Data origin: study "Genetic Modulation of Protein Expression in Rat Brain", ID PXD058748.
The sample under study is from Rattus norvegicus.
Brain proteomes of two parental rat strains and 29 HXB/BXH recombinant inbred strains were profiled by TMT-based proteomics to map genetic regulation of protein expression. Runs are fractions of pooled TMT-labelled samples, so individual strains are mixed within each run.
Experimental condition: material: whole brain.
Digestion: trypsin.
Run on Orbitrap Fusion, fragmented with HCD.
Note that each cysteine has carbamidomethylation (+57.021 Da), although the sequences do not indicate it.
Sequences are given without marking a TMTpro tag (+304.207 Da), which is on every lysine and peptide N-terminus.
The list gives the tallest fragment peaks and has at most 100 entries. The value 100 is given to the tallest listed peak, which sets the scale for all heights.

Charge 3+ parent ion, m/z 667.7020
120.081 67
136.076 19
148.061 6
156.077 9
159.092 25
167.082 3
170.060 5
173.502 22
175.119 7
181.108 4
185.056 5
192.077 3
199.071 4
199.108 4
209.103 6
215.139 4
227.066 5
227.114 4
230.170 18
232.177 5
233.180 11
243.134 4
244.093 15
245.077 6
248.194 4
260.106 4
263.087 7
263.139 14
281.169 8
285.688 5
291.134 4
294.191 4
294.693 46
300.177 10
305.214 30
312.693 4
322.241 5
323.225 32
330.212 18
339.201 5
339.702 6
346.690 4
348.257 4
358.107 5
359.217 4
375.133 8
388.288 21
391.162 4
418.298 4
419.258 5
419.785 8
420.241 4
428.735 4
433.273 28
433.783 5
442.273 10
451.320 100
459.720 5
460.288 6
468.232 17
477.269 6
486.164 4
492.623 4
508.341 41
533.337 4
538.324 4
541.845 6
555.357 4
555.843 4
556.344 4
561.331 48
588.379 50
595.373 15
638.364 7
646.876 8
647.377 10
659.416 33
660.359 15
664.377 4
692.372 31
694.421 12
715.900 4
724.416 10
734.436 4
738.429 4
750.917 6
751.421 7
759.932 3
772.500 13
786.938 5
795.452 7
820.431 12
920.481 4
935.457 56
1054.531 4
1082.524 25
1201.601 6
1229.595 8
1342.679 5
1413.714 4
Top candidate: QQMQDFFLAHK
Conf.: confident
PTMs: only the fixed ones; Intensity explained: 53%; Bond coverage: 10 of 10; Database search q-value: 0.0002; Observed mass: 2000.084 Da; Residues the ladder does not order: none
Fragment matches: 451.32: y1; 120.08: imm(F); 935.46: b5; 588.38: y2; 561.33: b2; 294.69: y2 2+; 659.42: y3; 692.37: b3; 305.21: intact tag; 433.27: b1; 1082.52: b6; 330.21: y3 2+; 244.09: int QD; 772.50: y4; 820.43: b4; 1229.60: b7; 375.13: int MQD; 1201.60: a7; 209.10: int AH; 460.29: y5 2+; 1342.68: b8; 391.16: int QDF; 181.11: int AH-CO; 1054.53: a6; 260.11: int QM; 1413.71: b9; 664.38: a3; 533.34: a2